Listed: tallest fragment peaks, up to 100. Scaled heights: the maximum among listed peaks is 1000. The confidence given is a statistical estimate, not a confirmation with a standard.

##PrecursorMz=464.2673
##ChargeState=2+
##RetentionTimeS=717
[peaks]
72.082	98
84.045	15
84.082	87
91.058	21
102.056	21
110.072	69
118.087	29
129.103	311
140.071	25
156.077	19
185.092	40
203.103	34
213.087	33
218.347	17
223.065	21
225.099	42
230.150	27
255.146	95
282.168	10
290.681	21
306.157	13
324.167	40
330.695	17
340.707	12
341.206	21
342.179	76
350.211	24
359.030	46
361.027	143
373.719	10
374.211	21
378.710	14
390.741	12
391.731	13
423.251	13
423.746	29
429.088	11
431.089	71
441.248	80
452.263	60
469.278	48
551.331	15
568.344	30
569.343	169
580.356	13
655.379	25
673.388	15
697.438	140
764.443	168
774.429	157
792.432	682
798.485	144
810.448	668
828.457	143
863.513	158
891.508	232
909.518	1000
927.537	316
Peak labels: 72.082: V immonium, 84.045: E-H2O immonium, 84.082: K-NH3 immonium, 102.056: a1, 110.072: H immonium, 118.087: y1, 203.103: a2, 213.087: b2-H2O, 225.099: internal-SH, 230.150: internal-TK, 255.146: y2, 324.167: y3-H2O, 340.707: y6-NH3(2+), 342.179: y3, 390.741: y7-H2O(2+), 441.248: y4, 452.263: internal-KVSH, 469.278: b4-H2O, 551.331: y5-H2O, 568.344: b5-H2O, 569.343: y5, 655.379: b6-H2O, 673.388: b6, 697.438: y6, 792.432: b7-H2O, 798.485: y7, 810.448: b7
Top hit: ETKKVSHV (very strong, 99%)
PTMs: none | Formula: C40H70N12O13 | Theoretical neutral mass: 926.5185 Da | Mass error: +1.6 ppm | Backbone bonds with an ion: 7 of 7 | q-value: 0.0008 | Protein match: Melanoma-associated antigen D2 (MAGED2, Q9UNF1) | Protein positions: 122-129

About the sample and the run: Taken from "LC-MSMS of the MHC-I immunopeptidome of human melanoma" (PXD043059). The sample was taken from Homo sapiens. The sample: extract: MHC class I immunoprecipitated peptides. The spectra come from peptides that were not subjected to protease digestion. Spectra from orbitrap.